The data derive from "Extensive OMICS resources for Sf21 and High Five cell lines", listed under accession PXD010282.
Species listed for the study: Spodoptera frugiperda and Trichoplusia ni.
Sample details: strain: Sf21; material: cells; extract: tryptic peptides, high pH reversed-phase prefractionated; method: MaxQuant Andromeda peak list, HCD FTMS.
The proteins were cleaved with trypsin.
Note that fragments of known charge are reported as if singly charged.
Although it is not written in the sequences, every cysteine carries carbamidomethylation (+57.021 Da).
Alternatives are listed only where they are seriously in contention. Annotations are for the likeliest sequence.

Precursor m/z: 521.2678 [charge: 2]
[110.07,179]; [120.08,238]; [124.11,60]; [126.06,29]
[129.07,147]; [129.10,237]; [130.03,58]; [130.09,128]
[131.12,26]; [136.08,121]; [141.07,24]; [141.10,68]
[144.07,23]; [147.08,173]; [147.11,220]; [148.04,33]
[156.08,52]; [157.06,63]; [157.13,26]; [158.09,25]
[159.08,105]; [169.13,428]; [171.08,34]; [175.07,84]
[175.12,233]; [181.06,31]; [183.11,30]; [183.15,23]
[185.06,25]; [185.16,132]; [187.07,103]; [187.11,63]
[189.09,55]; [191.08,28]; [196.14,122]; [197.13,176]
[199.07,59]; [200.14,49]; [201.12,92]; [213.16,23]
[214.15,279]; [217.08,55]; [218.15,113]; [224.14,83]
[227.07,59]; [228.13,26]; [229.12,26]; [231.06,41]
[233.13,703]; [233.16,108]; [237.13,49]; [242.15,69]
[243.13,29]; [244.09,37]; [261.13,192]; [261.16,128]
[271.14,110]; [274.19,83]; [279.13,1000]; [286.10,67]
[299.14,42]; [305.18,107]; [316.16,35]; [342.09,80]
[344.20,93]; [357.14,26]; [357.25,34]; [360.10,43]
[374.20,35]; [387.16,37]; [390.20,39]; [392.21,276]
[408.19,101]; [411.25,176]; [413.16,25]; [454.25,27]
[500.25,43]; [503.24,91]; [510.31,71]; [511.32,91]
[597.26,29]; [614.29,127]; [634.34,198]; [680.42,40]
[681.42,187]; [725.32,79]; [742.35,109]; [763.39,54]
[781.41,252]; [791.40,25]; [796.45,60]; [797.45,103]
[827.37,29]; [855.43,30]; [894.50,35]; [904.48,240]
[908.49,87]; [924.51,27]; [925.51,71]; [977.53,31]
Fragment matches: 147.11 y1, 218.15 y2, 305.18 y3, 392.21 y4, 634.34 y6, 781.41 y7, 894.50 y8, 261.13 b2, 408.19 b3, 129.10 y1-H2O, 130.09 y1-NH3, 200.14 y2-H2O, 201.12 y2-NH3, 374.20 y4-H2O, 503.24 y5-H2O, 197.13 b2-CH4SO, 344.20 b3-CH4SO, 233.13 a2, 390.20 internal FIE, 120.08 imm(F)
Interpretation: M(+15.99)LFIESSAK, very high, 99%
PTMs: oxidation on M1; Chemical formula: C46H76N10O15S; Theoretical neutral mass: 1040.5212 Da; Intensity explained: 33%; Cleavages seen: 7 of 8